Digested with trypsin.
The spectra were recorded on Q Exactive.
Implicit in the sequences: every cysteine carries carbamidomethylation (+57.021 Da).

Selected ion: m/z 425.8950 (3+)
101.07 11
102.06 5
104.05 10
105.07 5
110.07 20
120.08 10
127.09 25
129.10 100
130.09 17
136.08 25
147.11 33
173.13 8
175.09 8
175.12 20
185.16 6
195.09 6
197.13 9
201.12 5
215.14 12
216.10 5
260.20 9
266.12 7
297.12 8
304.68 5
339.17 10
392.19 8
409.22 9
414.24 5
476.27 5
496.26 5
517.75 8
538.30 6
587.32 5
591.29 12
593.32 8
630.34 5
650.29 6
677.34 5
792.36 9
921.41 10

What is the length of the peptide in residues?
Residue count: 10.

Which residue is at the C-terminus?
Lysine [K].

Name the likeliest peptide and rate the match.
LKIEDDRVCK
Chance of being right: 99%

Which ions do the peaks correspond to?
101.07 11 ?
102.06 5 immonium E
104.05 10 ?
105.07 5 ?
110.07 20 ?
120.08 10 ?
127.09 25 ?
129.10 100 y1-18
130.09 17 y1-17
136.08 25 ?
147.11 33 y1
173.13 8 ?
175.09 8 ?
175.12 20 ?
185.16 6 ?
195.09 6 ?
197.13 9 ?
201.12 5 ?
215.14 12 ?
216.10 5 ?
260.20 9 ?
266.12 7 ?
297.12 8 ?
304.68 5 ?
339.17 10 y5^2
392.19 8 ?
409.22 9 ?
414.24 5 ?
476.27 5 b8-18^2
496.26 5 ?
517.75 8 y8^2
538.30 6 ?
587.32 5 ?
591.29 12 ?
593.32 8 ?
630.34 5 ?
650.29 6 ?
677.34 5 y5
792.36 9 y6
921.41 10 y7

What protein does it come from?
Sphingomyelin phosphodiesterase (DPMN_009325, A0A9D4RXY7), residues 135 to 144.

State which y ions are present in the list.
y1, y5, y6, y7 and y8.

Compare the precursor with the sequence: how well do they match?
Compared with the calculated m/z (425.8957), the error amounts to -1.6 ppm.